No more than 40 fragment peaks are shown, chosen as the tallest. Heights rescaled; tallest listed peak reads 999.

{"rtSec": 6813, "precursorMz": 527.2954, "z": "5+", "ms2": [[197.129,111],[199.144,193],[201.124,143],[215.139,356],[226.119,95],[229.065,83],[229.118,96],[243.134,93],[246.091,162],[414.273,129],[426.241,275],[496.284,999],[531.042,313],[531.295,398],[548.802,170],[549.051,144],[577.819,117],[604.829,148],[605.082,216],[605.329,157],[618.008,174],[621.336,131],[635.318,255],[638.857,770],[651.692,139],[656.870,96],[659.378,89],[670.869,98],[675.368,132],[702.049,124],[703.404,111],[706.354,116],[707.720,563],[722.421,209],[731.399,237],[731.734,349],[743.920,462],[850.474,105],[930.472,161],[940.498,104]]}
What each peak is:
496.284,y13^3
707.720,y19^3
743.920,y13^2
731.734,y20^3 M+1
635.318,int(PATHLD)
731.399,y20^3
199.144,b2
618.008,y16^3
651.692,y17^3
675.368,y18^3
Best match: VVEIAPATHLDPQLRSRLTSDSVK
Reliability: 0.90
Alternatives: none in contention
Modified residues: none
Calculated monoisotopic mass: 2631.4344 Da

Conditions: In terms of species, the sample is from Mus musculus. The study asks how the mRNA-binding protein CLUH organises mitochondrial metabolism in liver cells in response to nutrients. Label-free proteomics compared primary hepatocytes from liver-specific Cluh knockout mice and wild-type littermates, under basal glucose-rich medium and after 2 h of HBSS starvation. The sample: material: primary hepatocytes; genotype: liver-specific Cluh knockout. The proteins underwent trypsin digestion. Instrument: Q Exactive (fragmentation by HCD).